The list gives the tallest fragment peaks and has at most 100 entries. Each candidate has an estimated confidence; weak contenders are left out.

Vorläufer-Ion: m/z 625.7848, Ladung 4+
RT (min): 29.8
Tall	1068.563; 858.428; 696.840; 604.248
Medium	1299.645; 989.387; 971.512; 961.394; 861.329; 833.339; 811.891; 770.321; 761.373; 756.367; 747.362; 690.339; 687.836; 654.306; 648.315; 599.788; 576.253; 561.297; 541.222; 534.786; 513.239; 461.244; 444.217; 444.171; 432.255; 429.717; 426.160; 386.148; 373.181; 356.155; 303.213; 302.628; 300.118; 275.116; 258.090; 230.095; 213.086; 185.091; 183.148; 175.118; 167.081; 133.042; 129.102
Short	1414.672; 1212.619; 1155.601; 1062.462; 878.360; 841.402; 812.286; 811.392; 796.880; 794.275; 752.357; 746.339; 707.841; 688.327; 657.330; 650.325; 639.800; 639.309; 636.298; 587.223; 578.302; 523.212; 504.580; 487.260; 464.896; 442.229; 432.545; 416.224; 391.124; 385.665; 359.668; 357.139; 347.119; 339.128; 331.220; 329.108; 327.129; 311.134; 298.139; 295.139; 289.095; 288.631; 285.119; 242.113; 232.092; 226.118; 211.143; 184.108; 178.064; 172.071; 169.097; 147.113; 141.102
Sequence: RSEAC(cam)PC(cam)QPDSGSPLPAEEEKR
Conf.: firm, 99%
Other candidates: none
Molecular formula: C100H162N32O39S2; Calculated mass: 2499.1118 Da; Precursor error: -0.7 ppm; Protein: Protein scribble homolog (SCRIB, Q14160); Measured neutral mass: 2499.110 Da; Order taken from the database: R1-E3, P6-C7
Ions assigned: {"133.042": "imm C(cam)", "141.102": "int PA-CO", "167.081": "int SP-H2O", "169.097": "int PA", "175.118": "y1+", "183.148": "int PL-CO", "185.091": "int SP", "211.143": "int PL", "213.086": "int PD", "226.118": "int QP", "230.095": "int C(cam)P-CO", "232.092": "int SGS", "242.113": "int GSP", "258.090": "int C(cam)P", "289.095": "int C(cam)Q", "298.139": "int PAE", "300.118": "int PDS", "302.628": "b5++", "303.213": "y2+", "347.119": "int DSGS", "356.155": "b3-NH3+", "357.139": "int PDSG", "373.181": "b3+", "386.148": "int PC(cam)Q", "416.224": "a4+", "429.717": "y7++", "432.255": "y3+", "444.171": "int PDSGS", "444.217": "b4+", "504.580": "y14+++", "534.786": "y9++", "541.222": "int PDSGSP", "561.297": "y4+", "576.253": "a5+", "578.302": "y10++", "587.223": "b5-NH3+", "604.248": "b5+", "650.325": "y12++", "690.339": "y5+", "707.841": "y13++", "747.362": "y14-H2O++", "756.367": "y14++", "761.373": "y6+", "811.392": "y15-H2O++", "811.891": "y15-H2O++ iso1", "833.339": "a7+", "841.402": "y7-NH3+", "858.428": "y7+", "861.329": "b7+", "961.394": "a8+", "971.512": "y8+", "989.387": "b8+", "1068.563": "y9+", "1155.601": "y10+", "1212.619": "y11+", "1299.645": "y12+", "1414.672": "y13+"}

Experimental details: The sample was prepared from Homo sapiens. The sample: clinical group: histologically normal; time: fetal; material: liver; extract: basic reversed-phase peptide fractionation; method: basic reversed-phase fractionation, LTQ Orbitrap Elite; fraction: 01. Proteolysis: trypsin. Peptide fragmentation: HCD.